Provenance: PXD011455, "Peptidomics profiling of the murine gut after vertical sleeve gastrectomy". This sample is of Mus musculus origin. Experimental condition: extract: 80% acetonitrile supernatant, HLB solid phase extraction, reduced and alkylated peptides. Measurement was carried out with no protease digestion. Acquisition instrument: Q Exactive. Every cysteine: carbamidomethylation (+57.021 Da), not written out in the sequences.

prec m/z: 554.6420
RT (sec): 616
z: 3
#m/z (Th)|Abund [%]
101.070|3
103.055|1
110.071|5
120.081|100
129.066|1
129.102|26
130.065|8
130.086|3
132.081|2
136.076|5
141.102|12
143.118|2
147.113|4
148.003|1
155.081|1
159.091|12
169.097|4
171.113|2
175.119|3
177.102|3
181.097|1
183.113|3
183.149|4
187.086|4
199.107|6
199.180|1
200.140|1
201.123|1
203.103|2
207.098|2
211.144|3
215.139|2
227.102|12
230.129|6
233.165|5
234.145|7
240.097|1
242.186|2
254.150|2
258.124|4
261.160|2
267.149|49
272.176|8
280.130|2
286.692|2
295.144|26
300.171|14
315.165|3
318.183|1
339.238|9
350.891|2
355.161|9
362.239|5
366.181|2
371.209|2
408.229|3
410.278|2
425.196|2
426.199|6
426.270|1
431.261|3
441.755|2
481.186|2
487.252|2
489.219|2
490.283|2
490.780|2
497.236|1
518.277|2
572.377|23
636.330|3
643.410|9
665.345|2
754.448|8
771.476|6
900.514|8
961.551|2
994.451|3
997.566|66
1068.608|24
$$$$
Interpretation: FFLWAPEQAPLKSK (prob. 99%)
Modified residues: none; Formula: C82H120N18O19; Theoretical neutral mass: 1660.8977 Da; Mass error: +3.9 ppm; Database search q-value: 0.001; Taxon: Mus musculus
Matched peaks: 101.070 imm. Q; 120.081 imm. F; 129.102 y1-H2O; 130.086 y1-NH3; 141.102 internal AP-CO; 147.113 y1; 159.091 imm. W; 169.097 internal AP; 183.149 internal PL-CO; 199.107 internal PE-CO; 211.144 internal PL; 227.102 internal PE; 230.129 internal WA-CO; 233.165 internal FL-CO; 234.145 y2; 242.186 internal LK; 258.124 internal WA; 261.160 internal FL; 267.149 a2; 272.176 internal LW-CO; 286.692 y5(2+); 295.144 b2; 300.171 internal LW; 339.238 internal PLK; 355.161 internal PEQ; 362.239 y3; 371.209 internal LWA; 408.229 b3; 410.278 internal APLK; 426.199 internal APEQ; 426.270 internal PLKS; 441.755 y8-H2O(2+); 490.283 y9-H2O(2+); 518.277 internal FLWA; 572.377 y5; 643.410 y6; 665.345 b5; 754.448 y7-NH3; 771.476 y7; 900.514 y8; 997.566 y9; 1068.608 y10